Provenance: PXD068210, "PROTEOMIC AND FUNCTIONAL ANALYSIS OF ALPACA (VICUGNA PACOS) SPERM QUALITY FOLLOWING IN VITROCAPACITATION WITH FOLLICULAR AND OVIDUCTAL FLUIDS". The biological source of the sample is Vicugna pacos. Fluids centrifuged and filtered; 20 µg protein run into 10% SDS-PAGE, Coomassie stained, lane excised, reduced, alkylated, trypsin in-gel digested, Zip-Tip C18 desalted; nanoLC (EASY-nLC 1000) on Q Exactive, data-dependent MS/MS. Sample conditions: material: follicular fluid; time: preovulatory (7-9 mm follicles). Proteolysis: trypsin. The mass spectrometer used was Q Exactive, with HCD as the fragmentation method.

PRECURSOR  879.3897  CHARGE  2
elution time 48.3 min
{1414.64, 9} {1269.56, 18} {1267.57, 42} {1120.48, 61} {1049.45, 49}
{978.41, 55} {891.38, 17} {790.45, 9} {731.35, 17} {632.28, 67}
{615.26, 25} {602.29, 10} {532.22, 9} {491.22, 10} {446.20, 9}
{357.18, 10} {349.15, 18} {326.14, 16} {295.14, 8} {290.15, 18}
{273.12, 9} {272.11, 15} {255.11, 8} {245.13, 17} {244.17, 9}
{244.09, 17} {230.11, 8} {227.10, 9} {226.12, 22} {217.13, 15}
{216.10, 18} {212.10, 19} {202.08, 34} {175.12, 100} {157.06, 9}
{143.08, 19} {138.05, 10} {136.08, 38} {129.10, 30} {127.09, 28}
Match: AASNFFAASC(+57.02)VPC(+71.04)ADR
P(correct): 0.70
Observed mass: 1756.765 Da
Identified fragments: y(1) 175.12; y(2) 290.15; y(5) 632.28; y(6) 731.35; y(7) 891.38; y(8) 978.41; y(9) 1049.45; y(10) 1120.48; y(11) 1267.57; b(2) 143.08; b(3) 230.11; b(5) 491.22; y(2)-NH3 273.12; y(5)-NH3 615.26; b(3)-H2O 212.10; b(4)-H2O 326.14; int SN 202.08; int PC(+71.04) 272.11; int FF 295.14; int SNF 349.15